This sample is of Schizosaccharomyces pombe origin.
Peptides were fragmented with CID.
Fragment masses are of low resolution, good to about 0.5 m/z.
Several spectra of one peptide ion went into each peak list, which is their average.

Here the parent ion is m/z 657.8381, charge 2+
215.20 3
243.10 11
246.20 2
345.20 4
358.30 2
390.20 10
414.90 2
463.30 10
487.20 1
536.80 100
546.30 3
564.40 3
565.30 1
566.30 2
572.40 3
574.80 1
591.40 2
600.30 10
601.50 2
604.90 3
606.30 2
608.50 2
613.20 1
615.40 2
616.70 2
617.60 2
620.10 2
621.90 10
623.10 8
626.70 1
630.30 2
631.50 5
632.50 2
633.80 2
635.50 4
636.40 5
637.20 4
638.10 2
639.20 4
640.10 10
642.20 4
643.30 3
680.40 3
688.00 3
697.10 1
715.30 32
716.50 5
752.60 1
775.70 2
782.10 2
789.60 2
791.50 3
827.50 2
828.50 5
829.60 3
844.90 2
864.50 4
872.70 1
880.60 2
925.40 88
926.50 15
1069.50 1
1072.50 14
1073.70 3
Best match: LEFPLPNEEAR
Posterior probability: 0.99
Modifications: none
Molecular formula: C59H91N15O19
Theoretical neutral mass: 1313.6616 Da
Share of listed intensity explained: 69%
Taxon: Schizosaccharomyces pombe
Labelled peaks:
a2: 215.20
b2: 243.10
b3: 390.20
y7++: 414.90
y8++: 463.30
y9++: 536.80
a5: 572.40
b5: 600.30
y6: 715.30
y7: 828.50
y7 M+1: 829.60
y8: 925.40
y8 M+1: 926.50
b9: 1069.50
y9: 1072.50
y9 M+1: 1073.70